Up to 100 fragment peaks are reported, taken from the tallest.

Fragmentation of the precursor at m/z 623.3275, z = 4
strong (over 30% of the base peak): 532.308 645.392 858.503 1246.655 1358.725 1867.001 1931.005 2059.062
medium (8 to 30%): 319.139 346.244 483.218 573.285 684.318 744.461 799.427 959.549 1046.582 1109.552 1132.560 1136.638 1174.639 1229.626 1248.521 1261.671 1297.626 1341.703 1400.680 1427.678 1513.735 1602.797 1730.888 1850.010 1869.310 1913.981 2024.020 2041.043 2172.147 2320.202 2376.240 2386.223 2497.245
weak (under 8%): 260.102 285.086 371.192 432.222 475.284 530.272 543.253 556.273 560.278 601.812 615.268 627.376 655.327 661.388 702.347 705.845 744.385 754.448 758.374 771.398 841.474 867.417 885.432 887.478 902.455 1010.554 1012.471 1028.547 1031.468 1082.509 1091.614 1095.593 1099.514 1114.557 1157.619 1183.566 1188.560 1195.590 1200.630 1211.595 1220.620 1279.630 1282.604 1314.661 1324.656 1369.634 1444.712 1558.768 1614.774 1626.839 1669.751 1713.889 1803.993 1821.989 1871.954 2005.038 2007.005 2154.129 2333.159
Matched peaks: none made
Call: unassigned

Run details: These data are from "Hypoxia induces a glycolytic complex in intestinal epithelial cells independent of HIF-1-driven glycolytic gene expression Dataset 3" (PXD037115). Biological source: Homo sapiens. Sample conditions: strain: Caco-2; material: cells. Digested with trypsin. Data were collected on Q Exactive. The software merged each recognised isotope cluster into one peak at charge 1.